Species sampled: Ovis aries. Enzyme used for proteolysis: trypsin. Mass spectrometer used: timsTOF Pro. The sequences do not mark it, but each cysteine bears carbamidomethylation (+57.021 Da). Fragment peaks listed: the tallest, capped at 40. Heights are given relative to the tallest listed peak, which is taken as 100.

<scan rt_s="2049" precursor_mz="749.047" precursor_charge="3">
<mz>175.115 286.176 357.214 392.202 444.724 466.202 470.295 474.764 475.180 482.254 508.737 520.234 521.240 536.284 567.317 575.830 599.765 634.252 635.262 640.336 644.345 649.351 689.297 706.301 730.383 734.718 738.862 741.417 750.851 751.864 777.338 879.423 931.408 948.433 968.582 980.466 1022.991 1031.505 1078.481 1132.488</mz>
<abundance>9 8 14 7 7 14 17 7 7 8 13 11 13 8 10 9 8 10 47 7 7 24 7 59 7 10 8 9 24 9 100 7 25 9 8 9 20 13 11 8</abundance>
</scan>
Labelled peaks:
520.234,y4
635.262,y5
706.301,y6
777.338,y7
948.433,y8
286.176,b3
357.214,b4
470.295,b5
968.582,b9
649.351,b12++
931.408,y8-NH3
466.202,y8-NH3++
879.423,y15-H2O++
575.830,b11-H2O++
Rank 1: LATALQKLEEAEK(carb)AADESER [0.40]
Observed mass: 2244.119 Da